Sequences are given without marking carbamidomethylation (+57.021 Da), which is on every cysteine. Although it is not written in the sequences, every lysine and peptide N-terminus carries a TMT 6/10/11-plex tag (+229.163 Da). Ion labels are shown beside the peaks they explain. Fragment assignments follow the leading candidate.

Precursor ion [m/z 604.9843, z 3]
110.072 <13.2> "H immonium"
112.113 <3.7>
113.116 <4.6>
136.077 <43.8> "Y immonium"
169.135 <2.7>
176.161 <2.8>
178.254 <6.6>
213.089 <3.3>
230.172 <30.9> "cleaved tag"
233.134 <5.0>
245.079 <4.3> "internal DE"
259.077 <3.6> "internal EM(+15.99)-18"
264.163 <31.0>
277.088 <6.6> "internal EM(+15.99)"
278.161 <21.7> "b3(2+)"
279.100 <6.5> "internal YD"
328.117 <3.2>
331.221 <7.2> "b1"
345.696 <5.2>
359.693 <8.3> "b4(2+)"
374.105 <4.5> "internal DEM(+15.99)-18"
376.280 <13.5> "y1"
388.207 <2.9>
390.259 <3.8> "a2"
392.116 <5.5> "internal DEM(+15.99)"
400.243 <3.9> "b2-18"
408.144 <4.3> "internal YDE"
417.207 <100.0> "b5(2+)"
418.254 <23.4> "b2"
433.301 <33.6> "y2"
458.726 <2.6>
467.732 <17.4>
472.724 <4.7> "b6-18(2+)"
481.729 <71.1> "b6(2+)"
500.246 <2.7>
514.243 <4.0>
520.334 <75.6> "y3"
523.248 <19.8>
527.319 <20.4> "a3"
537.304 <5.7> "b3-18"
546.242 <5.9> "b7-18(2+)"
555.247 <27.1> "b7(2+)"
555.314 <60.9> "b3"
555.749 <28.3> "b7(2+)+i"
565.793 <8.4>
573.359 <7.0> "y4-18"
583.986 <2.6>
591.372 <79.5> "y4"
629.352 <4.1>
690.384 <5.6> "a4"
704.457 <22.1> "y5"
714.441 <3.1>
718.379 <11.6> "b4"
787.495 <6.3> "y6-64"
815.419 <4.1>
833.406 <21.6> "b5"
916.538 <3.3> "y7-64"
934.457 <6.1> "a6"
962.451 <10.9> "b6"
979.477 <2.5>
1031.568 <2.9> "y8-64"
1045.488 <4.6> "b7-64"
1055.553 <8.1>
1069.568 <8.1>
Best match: TSHYDEM(+15.99)IASGK [high]
PTMs: oxidation on M7
Formula: C72[13C]8H127N17[15N]2O26S
Calculated monoisotopic mass: 1811.9129 Da
Bonds covered: 11 of 11
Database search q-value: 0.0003
Protein: Metalloenzyme domain protein (Dhaf_0228, B8G0M7)
Species: Desulfitobacterium hafniense
Measured neutral mass: 1811.931 Da
Cleavage: one end was not made by the enzyme
Stretches of unproven order: none

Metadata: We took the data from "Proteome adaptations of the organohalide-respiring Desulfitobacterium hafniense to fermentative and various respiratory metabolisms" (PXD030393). Taxon: Desulfitobacterium hafniense DCB-2. Recorded for this sample: strain: DCB-2; material: cells; extract: OFF-Gel peptide fraction; fraction: 05. Protease for the digest: trypsin. Instrument: Orbitrap Fusion Lumos (fragmentation by HCD).